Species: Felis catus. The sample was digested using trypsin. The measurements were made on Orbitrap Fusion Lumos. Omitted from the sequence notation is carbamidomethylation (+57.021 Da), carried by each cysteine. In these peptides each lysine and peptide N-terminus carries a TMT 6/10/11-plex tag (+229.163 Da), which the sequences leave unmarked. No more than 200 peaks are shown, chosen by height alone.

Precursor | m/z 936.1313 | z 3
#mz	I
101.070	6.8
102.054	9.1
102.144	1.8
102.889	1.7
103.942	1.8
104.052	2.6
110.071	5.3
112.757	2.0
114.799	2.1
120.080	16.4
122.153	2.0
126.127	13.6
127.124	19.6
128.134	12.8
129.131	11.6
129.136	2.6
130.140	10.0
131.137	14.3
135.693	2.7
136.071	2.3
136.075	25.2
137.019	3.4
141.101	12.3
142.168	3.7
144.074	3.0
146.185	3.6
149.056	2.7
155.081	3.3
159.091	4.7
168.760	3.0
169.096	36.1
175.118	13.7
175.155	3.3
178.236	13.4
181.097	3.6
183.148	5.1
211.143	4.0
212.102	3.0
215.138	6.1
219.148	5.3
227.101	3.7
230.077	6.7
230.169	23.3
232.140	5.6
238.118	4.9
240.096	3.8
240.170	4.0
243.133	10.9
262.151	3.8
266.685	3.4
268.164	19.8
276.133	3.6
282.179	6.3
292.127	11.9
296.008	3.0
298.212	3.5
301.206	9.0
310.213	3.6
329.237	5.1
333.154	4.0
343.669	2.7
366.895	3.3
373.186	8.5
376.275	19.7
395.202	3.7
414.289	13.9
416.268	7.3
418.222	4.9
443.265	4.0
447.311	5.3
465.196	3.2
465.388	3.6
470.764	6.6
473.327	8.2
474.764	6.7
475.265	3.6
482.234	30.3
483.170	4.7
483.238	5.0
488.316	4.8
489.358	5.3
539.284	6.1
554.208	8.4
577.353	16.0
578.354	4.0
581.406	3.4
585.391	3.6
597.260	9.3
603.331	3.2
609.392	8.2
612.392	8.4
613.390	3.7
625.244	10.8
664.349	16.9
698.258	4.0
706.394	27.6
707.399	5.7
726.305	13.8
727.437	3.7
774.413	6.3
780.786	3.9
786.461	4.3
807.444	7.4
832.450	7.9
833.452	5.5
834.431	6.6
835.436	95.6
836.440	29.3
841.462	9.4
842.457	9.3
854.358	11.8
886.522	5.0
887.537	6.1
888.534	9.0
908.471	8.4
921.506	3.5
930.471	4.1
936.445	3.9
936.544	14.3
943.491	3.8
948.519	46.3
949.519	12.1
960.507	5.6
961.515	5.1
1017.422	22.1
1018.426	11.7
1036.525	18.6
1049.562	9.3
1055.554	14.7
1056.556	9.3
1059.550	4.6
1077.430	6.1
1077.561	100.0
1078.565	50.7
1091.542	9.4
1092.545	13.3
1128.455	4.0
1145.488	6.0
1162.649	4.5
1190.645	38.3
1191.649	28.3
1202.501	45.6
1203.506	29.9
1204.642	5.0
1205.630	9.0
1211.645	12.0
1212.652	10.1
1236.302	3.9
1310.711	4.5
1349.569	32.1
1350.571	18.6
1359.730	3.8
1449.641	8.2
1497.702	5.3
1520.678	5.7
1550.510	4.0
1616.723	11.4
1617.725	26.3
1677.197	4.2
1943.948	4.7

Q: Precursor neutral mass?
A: The m/z less the proton mass (1.00728), all multiplied by 3, is 2805.372 Da.

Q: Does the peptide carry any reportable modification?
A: Nope.

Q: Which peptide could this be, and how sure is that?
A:
1) ALYEELELPAVFGQYQEDSYGR, 0.99

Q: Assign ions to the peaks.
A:
101.070  imm(Q)
102.054  imm(E)
120.080  imm(F)
126.127  reporter
127.124  reporter
128.134  reporter
129.131  reporter
129.136  reporter
130.140  reporter
131.137  reporter
136.075  imm(Y)
141.101  PA-28 internal
169.096  PA internal
175.118  y(1)
183.148  LP-28 internal
211.143  LP internal
215.138  EL-28 internal
230.169  intact tag
232.140  y(2)
243.133  EL internal
268.164  PAV internal
282.179  LPA internal
292.127  QY internal
301.206  b(1)
333.154  FGQ internal
395.202  y(3)
414.289  b(2)
482.234  y(4)
483.238  y(4) M+1
577.353  b(3)
578.354  b(3) M+1
597.260  y(5)
706.394  b(4)
707.399  b(4) M+1
726.305  y(6)
807.444  a(5)
835.436  b(5)
836.440  b(5) M+1
854.358  y(7)
948.519  b(6)
949.519  b(6) M+1
1017.422  y(8)
1018.426  y(8) M+1
1049.562  a(7)
1059.550  b(7)-18
1077.561  b(7)
1078.565  b(7) M+1
1128.455  y(9)-17
1145.488  y(9)
1162.649  a(8)
1190.645  b(8)
1191.649  b(8) M+1
1202.501  y(10)
1203.506  y(10) M+1
1349.569  y(11)
1350.571  y(11) M+1
1616.723  y(14)

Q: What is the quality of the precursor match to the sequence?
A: Against the calculated m/z of 936.1306, the error is +0.7 ppm.

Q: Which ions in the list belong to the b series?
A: b1, b2, b3, b4, b5, b6, b7 and b8.